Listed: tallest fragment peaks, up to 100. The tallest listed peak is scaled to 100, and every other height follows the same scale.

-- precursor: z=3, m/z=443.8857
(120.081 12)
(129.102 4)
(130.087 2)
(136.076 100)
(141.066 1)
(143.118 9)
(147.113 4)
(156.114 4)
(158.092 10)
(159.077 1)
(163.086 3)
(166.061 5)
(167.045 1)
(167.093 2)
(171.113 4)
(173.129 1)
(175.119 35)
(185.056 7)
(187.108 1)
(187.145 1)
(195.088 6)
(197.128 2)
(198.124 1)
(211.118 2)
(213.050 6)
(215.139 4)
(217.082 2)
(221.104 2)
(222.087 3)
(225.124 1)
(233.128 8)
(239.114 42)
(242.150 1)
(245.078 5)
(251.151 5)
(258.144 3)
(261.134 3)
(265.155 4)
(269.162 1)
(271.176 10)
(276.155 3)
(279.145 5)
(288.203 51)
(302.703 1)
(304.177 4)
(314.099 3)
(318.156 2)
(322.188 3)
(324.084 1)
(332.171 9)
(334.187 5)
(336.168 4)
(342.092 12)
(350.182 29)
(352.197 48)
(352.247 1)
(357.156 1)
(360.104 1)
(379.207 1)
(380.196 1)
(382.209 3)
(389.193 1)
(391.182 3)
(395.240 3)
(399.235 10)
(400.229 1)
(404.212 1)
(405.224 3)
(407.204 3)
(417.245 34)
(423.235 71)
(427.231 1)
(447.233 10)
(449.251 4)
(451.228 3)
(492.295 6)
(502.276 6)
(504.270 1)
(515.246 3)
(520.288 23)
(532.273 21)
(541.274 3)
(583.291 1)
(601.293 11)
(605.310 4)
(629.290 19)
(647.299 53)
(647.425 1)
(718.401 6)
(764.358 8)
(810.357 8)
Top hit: THLAPYS[+27.9949]DELR
Estimated probability: 0.90
Formula: C58H88N16O20; Calculated mass: 1328.6361 Da; Precursor error: -0.6 ppm; Explained intensity: 71%; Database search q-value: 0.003; Protein match: Apolipoprotein A-I (APOA1, P02647); Taxon: Homo sapiens; Stretches of unproven order: T1-H2
Annotation:
imm. Y 136.076
y1-NH3 158.092
y1 175.119
a2 211.118
internal DE-CO 217.082
b2-H2O 221.104
b2 239.114
internal DE 245.078
internal HL 251.151
y2-NH3 271.176
y2 288.203
internal HLA 322.188
b3-H2O 334.187
internal S[+27.9949]DE-H2O 342.092
b3 352.197
internal S[+27.9949]DE 360.104
a4 395.240
y3-H2O 399.235
b4-H2O 405.224
y3 417.245
b4 423.235
a5 492.295
b5-H2O 502.276
y4-NH3 515.246
b5 520.288
y4 532.273
y5-H2O 629.290
y5 647.299
y6 810.357

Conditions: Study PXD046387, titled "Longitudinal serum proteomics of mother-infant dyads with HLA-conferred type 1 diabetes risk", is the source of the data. Taxon: Homo sapiens. Recorded for this sample: material: serum; clinical group: HLA-conferred type 1 diabetes risk. The proteins had been digested by trypsin. Acquisition details: instrument Q Exactive HF, fragmentation HCD.